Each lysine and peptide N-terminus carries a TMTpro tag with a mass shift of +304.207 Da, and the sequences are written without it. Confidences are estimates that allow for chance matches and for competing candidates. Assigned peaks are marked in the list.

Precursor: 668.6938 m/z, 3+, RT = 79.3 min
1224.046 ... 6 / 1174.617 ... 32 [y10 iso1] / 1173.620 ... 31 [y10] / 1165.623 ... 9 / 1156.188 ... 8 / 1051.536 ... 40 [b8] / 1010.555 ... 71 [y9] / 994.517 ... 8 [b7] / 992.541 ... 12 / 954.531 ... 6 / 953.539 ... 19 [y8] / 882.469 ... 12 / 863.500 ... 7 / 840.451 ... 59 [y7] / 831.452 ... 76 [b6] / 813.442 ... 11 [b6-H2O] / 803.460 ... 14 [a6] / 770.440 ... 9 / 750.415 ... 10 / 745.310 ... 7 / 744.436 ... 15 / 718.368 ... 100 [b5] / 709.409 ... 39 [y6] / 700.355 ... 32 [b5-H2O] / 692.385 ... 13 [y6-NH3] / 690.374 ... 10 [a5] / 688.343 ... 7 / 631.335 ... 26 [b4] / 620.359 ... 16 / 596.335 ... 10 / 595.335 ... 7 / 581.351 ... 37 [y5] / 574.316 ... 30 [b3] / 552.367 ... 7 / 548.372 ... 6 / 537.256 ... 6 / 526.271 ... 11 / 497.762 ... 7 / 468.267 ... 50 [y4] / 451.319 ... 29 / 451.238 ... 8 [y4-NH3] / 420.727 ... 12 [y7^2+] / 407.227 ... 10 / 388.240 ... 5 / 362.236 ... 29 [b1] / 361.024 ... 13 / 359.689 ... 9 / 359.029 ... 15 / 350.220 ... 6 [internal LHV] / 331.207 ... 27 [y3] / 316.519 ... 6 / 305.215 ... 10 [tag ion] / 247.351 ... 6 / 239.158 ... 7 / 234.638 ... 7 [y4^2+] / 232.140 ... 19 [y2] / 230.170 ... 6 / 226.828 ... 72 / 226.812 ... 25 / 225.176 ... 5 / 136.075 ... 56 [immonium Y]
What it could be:
- GPN(deam)GSLYGLMQLHVGR [0.98]
Chemical formula: C82[13C]7H143N23[15N]2O25S
Share of listed intensity explained: 69%
Backbone bonds with an ion: 13 of 15
Organism: Bdellovibrio bacteriovorus

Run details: Proteolysis: trypsin. MS/MS acquired on Orbitrap Fusion Lumos.